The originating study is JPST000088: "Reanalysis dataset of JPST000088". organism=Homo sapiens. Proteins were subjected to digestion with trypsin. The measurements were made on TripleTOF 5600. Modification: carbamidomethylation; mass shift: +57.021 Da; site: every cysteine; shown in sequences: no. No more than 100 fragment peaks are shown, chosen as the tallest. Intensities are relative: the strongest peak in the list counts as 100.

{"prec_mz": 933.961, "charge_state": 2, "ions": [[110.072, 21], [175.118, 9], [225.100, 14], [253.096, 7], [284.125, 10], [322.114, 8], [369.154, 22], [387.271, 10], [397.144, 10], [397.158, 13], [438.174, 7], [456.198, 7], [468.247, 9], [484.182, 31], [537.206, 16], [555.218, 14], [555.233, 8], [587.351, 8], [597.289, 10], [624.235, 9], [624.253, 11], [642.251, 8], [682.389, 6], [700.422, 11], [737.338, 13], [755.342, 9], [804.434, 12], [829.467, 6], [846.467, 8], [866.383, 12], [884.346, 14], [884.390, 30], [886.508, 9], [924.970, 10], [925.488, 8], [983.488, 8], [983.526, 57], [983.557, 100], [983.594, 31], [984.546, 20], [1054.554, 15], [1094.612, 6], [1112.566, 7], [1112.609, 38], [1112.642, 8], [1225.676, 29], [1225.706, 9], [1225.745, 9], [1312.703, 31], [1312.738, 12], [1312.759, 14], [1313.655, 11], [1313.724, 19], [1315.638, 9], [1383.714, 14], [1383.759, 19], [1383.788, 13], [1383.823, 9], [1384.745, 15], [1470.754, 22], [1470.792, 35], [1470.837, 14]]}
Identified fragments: 110.072 Imm-H, 175.118 y(1), 225.100 int HS, 253.096 int DH, 284.125 int EPG, 369.154 a(4), 387.271 y(3), 397.144 b(4), 468.247 int PGELA, 484.182 b(5), 537.206 b(6)-H2O, 555.218 b(6), 587.351 y(5), 597.289 int PGELAE, 624.235 b(7)-H2O, 642.251 b(7), 700.422 y(6), 755.342 b(8), 804.434 y(15)++, 829.467 y(7), 884.390 b(9), 886.508 y(8), 924.970 precursor-H2O++, 983.557 y(9), 1112.609 y(10), 1225.676 y(11), 1312.703 y(12), 1383.759 y(13), 1470.792 y(14)
Proposed peptide: GSDHSASLEPGELAELVR [secure]
Formula: C78H127N23O30 | Monoisotopic mass: 1865.9119 Da | Backbone bonds with an ion: 13 of 17 | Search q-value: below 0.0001 | Protein's organism: Homo sapiens